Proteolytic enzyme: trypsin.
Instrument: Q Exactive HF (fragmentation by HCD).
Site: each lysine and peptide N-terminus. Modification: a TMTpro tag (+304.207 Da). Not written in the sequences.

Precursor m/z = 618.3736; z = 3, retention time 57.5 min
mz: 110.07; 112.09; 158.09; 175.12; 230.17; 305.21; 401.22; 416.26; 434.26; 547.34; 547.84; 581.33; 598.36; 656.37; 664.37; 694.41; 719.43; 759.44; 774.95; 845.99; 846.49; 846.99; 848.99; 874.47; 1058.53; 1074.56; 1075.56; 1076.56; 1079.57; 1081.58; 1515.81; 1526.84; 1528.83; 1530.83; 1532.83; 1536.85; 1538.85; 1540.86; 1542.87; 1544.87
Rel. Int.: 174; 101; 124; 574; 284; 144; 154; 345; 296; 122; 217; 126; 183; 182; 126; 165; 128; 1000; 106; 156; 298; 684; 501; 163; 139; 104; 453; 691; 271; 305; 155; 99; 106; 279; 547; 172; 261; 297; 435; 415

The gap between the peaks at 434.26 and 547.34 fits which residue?
gap=113.08; residue=leucine or isoleucine (L/I); residue mass=113.08

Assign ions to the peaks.
175.12 is y(1) | 416.26 is y(3) | 759.44 is y(6) | 874.47 is y(7) | 434.26 is b(1) | 547.34 is b(2) | 547.84 is b(4)(2+) | 598.36 is b(5)(2+) | 719.43 is b(7)(2+) | 158.09 is y(1)-17 | 112.09 is Imm-R-17 | 305.21 is intact tag

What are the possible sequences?
EIKDTIEQLR
P(correct): 99%
Not ruled out: -

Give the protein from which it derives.
DnaJ homolog subfamily C member 28 (Dnajc28, Q8VCE1), residues 262 to 271.